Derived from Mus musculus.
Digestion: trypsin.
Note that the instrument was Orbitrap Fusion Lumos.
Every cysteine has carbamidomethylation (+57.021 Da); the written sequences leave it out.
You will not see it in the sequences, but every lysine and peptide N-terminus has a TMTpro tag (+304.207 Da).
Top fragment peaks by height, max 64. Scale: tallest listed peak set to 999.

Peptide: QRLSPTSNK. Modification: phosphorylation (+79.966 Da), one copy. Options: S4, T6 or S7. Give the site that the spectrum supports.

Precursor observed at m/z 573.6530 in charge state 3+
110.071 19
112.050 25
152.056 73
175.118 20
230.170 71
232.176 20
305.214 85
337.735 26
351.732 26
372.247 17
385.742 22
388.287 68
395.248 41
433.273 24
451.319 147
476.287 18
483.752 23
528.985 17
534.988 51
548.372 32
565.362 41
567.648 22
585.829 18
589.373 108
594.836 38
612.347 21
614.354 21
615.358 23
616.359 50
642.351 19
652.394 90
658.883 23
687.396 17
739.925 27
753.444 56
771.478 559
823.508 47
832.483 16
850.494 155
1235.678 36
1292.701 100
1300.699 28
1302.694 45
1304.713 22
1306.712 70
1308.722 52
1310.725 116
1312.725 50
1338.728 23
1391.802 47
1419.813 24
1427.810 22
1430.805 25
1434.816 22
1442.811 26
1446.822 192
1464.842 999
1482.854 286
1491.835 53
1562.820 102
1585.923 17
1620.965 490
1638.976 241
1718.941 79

S4 bears the modification, and the peptide is QRLS(ph)PTSNK. When tested against y4 at 753.444 and y5 at 850.494, the placement at S4 holds and the placement at T6 does not. It is S4, and not S7, that fits y3 at 652.394, y4 at 753.444 and y5 at 850.494.

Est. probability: 0.99
Fragment ions: 451.32 = y1; 565.36 = y2; 652.39 = y3; 753.44 = y4; 850.49 = y5; 433.27 = b1; 589.37 = b2; 351.73 = b3²⁺; 832.48 = y5-H2O; 771.48 = b4-H3PO4; 585.83 = b8-H3PO4²⁺; 567.65 = parent-H2O³⁺; 1718.94 = parent; 305.21 = whole tag